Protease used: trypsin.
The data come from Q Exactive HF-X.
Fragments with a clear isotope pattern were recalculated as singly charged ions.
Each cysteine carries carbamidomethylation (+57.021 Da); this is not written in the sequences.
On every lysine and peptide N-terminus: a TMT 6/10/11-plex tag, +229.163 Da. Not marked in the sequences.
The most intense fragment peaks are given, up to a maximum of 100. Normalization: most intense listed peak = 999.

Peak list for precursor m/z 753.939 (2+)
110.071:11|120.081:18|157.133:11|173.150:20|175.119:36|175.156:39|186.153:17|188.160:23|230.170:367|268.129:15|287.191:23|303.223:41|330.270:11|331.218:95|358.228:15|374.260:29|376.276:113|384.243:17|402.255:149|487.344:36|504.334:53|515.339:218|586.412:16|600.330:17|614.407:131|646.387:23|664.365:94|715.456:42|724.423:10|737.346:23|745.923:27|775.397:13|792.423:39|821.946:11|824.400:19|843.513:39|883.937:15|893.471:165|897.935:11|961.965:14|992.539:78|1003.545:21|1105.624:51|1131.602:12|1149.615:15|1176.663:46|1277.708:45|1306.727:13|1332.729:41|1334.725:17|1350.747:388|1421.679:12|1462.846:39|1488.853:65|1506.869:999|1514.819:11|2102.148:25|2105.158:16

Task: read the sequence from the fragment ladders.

The precursor ion at m/z 753.939 carries charge 2+, so its neutral mass is 1505.863 Da.

y-ion series, C-terminus onward, starting at 19.018 (water plus a proton):
y1 376.276: +357.258 = K(+229.16)
y2 504.334: +128.058 = Q
y3 664.365: +160.031 = C(+57.02)
y4 792.423: +128.058 = Q
y5 893.471: +101.048 = T
y6 992.539: +99.068 = V
y7 1105.624: +113.085 = L/I
y8 1176.663: +71.039 = A
Remaining mass between the last y ion and MH+: 330.21 = T with the terminal +229.16

b ions read from the N-terminal end; the starting point is a proton (1.007):
b1 331.218: +330.211 = T with the terminal +229.16
b2 402.255: +71.037 = A
b3 515.339: +113.084 = L/I
b4 614.407: +99.068 = V
b5 715.456: +101.049 = T
b6 843.513: +128.057 = Q
b7 1003.545: +160.032 = C(+57.02)
b8 1131.602: +128.057 = Q
The last b ion falls 357.26 short of MH+ minus water, which corresponds to K(+229.16)

The peptide in the match is TALVTQCQK, at 1505.864 Da by calculation. Telling L from I takes more than these masses.

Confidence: 99%
Ions assigned: [(230.17, "cleaved tag"), (303.22, "a1"), (331.22, "b1"), (374.26, "a2"), (376.28, "y1"), (384.24, "b2-H2O"), (402.26, "b2"), (487.34, "a3"), (504.33, "y2"), (515.34, "b3"), (586.41, "a4"), (614.41, "b4"), (664.37, "y3"), (715.46, "b5"), (775.40, "y4-NH3"), (792.42, "y4"), (843.51, "b6"), (893.47, "y5"), (992.54, "y6"), (1003.55, "b7"), (1105.62, "y7"), (1131.60, "b8"), (1176.66, "y8"), (1506.87, "precursor")]